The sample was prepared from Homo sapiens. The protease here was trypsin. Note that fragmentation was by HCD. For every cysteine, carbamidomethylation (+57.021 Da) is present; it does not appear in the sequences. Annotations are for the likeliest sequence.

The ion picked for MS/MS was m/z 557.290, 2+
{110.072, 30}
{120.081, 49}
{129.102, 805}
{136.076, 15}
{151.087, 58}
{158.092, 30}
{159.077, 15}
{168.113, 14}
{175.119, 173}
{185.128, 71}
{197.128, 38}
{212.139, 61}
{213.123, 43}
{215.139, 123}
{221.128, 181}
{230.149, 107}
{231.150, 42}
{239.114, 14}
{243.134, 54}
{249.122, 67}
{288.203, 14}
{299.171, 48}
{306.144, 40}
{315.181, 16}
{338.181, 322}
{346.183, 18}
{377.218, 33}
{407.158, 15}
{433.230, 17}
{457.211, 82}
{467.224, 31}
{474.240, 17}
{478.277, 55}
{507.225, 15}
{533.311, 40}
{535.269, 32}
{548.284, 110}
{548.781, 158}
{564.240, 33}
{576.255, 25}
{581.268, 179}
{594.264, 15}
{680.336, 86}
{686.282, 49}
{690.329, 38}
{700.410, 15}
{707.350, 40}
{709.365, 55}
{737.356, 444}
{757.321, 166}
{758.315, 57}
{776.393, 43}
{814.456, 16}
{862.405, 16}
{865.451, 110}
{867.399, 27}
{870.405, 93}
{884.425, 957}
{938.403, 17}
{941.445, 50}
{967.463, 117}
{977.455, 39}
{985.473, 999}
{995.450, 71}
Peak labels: 985.473 is y8+, 884.425 is y7+, 737.356 is y6+, 338.181 is y2+, 221.128 is internal-TF-CO, 581.268 is y4+, 175.119 is y1+, 967.463 is y8-H2O+, 548.284 is precursor-H2O++, 230.149 is b2+, 680.336 is y5+, 249.122 is internal-TF, 212.139 is b2-H2O+, 120.081 is F immonium, 213.123 is b2-NH3+, 776.393 is b7+, 306.144 is internal-TFG, 533.311 is b5+, 377.218 is b3+, 564.240 is y4-NH3+, 467.224 is y3+, 158.092 is y1-NH3+, 867.399 is y7-NH3+, 136.076 is Y immonium, 407.158 is internal-NEY
Best match: KTFGVNEYR (confident)
PTMs: none | Chemical formula: C50H76N14O15 | Monoisotopic mass: 1112.5615 Da | Matched intensity: 62% | Bond coverage: 8 of 8 | Taxon: Homo sapiens | Observed mass: 1112.565 Da | Stretches of unproven order: none